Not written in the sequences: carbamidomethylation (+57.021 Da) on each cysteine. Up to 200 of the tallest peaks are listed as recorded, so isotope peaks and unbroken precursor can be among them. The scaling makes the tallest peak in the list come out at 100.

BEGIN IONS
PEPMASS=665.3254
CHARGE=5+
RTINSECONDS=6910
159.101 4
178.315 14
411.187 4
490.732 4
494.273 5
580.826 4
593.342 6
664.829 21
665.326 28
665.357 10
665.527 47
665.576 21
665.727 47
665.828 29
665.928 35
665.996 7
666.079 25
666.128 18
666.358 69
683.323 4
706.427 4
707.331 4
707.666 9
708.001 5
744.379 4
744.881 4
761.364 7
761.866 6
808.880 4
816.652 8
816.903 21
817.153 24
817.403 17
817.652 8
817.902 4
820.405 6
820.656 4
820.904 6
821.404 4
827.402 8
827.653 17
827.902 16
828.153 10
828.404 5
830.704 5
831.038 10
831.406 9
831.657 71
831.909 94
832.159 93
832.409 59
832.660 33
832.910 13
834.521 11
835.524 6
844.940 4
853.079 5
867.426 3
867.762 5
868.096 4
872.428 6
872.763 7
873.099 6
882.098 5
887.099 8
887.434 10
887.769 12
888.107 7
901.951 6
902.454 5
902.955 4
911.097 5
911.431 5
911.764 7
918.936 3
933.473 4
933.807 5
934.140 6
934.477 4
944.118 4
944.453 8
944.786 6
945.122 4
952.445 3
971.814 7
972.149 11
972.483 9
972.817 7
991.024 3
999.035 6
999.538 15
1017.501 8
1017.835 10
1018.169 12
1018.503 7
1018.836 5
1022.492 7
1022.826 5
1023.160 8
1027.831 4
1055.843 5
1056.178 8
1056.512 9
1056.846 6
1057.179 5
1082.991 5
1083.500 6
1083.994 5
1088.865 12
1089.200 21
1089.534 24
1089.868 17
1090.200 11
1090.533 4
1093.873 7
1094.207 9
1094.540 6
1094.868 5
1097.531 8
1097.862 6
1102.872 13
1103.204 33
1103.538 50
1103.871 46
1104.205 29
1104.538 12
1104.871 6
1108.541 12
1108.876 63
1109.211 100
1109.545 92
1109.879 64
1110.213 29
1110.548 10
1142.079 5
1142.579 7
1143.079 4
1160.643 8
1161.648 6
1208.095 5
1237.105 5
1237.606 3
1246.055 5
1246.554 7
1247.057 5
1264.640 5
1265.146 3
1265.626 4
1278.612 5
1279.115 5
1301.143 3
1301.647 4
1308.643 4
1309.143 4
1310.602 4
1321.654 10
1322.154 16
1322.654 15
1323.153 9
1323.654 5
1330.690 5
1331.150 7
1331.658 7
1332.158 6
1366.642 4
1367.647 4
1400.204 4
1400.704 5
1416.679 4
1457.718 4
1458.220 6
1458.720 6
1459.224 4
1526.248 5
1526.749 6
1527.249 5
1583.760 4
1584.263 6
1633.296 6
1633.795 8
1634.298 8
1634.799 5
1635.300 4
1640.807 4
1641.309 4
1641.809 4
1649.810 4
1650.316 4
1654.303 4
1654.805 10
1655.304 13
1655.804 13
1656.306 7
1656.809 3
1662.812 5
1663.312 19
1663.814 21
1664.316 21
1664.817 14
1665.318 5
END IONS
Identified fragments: z1 (159.101), z3 (411.187), z12(2+) (761.364), z15(2+) (918.936), z23(3+) (911.097), z24(3+) (944.118), c4 (494.273), c5 (593.342), c6 (706.427), c7 (834.521), c10 (1160.643), c10(2+) (580.826), c13(2+) (744.379), c16(2+) (901.951), c20(2+) (1142.079), c23(2+) (1321.654), c24(3+) (933.473), c25(3+) (971.814), c26(3+) (1017.501), c27(3+) (1055.843), z5+H (683.323), z7+H (911.431), p(5+) (665.326), p(4+) (831.406), p(5+) 13C (665.527), p(5+) 13C2 (665.727), p(5+) 13C3 (665.928), c13(2+) 13C (744.881), z12(2+) 13C (761.866), c7 13C (835.524), c16(2+) 13C (902.454), c16(2+) 13C2 (902.955), c24(3+) 13C (933.807), c24(3+) 13C2 (934.140), c24(3+) 13C3 (934.477), z24(3+) 13C (944.453), z24(3+) 13C2 (944.786), z24(3+) 13C3 (945.122), c25(3+) 13C (972.149), c25(3+) 13C2 (972.483), c25(3+) 13C3 (972.817), c26(3+) 13C (1017.835), c26(3+) 13C2 (1018.169), c26(3+) 13C3 (1018.503), c27(3+) 13C (1056.178), c27(3+) 13C2 (1056.512), c27(3+) 13C3 (1056.846), c20(2+) 13C (1142.579), c20(2+) 13C2 (1143.079), c10 13C (1161.648), c23(2+) 13C (1322.154), c23(2+) 13C2 (1322.654), c23(2+) 13C3 (1323.153)
Candidates:
- ELHPVLKNPDDPDTVDVIMHMLDRDHDR [90%]
Elemental formula: C141H224N42O47S2; Mass error: +1.1 ppm; Matched intensity: 20%; From protein: Filaggrin-2 (FLG2, Q5D862); Taxon: Homo sapiens; Order taken from the database: E1-P4, N8-D10, D11-D13, T14-D16, V17-H20, M21-D23

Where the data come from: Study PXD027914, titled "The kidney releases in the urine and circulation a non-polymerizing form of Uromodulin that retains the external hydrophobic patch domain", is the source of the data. This one is from Homo sapiens. Recorded for this sample: method: Orbitrap Fusion Lumos, trypsin digest, EThcD. Protease: trypsin. Spectra were acquired by EThcD fragmentation.